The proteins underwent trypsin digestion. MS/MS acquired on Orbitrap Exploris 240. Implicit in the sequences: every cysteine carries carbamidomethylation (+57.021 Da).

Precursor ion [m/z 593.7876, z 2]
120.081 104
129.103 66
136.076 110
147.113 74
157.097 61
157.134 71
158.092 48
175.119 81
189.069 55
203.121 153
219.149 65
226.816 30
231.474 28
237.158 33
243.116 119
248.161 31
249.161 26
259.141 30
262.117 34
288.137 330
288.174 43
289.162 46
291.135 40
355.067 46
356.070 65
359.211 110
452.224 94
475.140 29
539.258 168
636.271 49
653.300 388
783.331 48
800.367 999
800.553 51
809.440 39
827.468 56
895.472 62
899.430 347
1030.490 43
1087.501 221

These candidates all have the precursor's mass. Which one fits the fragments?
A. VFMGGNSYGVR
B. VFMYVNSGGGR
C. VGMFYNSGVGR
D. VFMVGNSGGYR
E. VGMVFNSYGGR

Answer: E
The b and y ion matches total 2 for A, 3 for B, 6 for C, 5 for D and 10 for E.

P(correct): 0.99
Explained peaks:
- 120.081: imm(F)
- 129.103: a2+
- 136.076: imm(Y)
- 157.097: b2+
- 158.092: y1-NH3+
- 175.119: y1+
- 189.069: internal-GM
- 262.117: internal-FN
- 288.137: b3+
- 289.162: y3+
- 452.224: y4+
- 539.258: y5+
- 636.271: y6-NH3+
- 653.300: y6+
- 800.367: y7+
- 899.430: y8+
- 1087.501: y10+